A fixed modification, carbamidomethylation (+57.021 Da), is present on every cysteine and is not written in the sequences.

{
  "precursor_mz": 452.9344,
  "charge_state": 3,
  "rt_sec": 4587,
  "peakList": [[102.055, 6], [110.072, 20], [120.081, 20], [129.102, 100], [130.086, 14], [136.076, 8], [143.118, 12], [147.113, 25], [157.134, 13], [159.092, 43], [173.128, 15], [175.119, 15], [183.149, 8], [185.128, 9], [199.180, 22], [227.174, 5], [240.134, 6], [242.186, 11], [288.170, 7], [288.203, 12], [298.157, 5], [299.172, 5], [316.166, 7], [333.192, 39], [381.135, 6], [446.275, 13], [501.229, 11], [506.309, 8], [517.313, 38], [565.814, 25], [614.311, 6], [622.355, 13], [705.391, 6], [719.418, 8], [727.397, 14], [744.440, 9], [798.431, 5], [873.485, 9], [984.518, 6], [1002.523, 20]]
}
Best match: ILKEEGGIALWK
Conf.: very strong, 99%
PTMs: none
Error: +0.1 ppm
Matched intensity: 72%
Neutral mass: 1355.781 Da
Order not fixed by the main ion series: none
Peak identities:
147.113 y1 +K
333.192 y2 +W
446.275 y3 +L
517.313 y4 +A
744.440 y7 +GGI
873.485 y8 +E
1002.523 y9 +E
565.814 y10++ +K
622.355 y11++ +L
227.174 b2 +IL
727.397 b7
129.102 y1-H2O
130.086 y1-NH3
316.166 y2-NH3
984.518 y9-H2O
199.180 a2
157.134 int(IA-CO)
185.128 int(IA)
242.186 int(LK)
299.172 int(GGIA)
102.055 E immonium
159.092 W immonium

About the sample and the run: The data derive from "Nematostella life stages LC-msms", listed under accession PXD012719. The sample material stems from Nematostella vectensis. The digestion used trypsin. Fragmentation was carried out by HCD, with Q Exactive as the instrument.